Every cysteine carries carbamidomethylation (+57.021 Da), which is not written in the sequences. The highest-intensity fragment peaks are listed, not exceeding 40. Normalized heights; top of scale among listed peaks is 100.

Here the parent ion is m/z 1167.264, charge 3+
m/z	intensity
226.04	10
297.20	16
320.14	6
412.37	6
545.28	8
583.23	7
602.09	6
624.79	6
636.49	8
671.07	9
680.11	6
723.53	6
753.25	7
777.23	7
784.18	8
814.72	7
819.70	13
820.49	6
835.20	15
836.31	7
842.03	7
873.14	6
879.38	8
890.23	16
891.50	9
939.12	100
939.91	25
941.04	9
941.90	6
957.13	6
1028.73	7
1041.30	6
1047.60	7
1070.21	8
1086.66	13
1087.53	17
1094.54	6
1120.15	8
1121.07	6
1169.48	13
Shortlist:
  AGPGPQQQAPPQGIPQAPPPTQQQQAAAQQLQSR	60%
What each peak is:
226.04	10	b3
297.20	16	unassigned
320.14	6	unassigned
412.37	6	unassigned
545.28	8	unassigned
583.23	7	unassigned
602.09	6	unassigned
624.79	6	unassigned
636.49	8	b7
671.07	9	unassigned
680.11	6	unassigned
723.53	6	unassigned
753.25	7	unassigned
777.23	7	unassigned
784.18	8	unassigned
814.72	7	unassigned
819.70	13	unassigned
820.49	6	unassigned
835.20	15	b9
836.31	7	b9 isotope
842.03	7	y15^2+
873.14	6	unassigned
879.38	8	unassigned
890.23	16	y16^2+
891.50	9	unassigned
939.12	100	y17^2+
939.91	25	unassigned
941.04	9	unassigned
941.90	6	unassigned
957.13	6	unassigned
1028.73	7	unassigned
1041.30	6	unassigned
1047.60	7	unassigned
1070.21	8	unassigned
1086.66	13	unassigned
1087.53	17	y20^2+
1094.54	6	unassigned
1120.15	8	unassigned
1121.07	6	unassigned
1169.48	13	unassigned

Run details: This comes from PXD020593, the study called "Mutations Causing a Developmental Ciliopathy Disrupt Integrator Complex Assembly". Species listed for the study: Drosophila melanogaster and Homo sapiens. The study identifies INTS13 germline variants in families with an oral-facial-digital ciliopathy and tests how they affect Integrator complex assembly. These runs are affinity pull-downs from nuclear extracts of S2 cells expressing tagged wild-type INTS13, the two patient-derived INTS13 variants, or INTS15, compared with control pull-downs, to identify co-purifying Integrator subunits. The protease here was trypsin. Data acquired on Orbitrap Fusion. Fragment masses are of low resolution, good to about 0.5 m/z.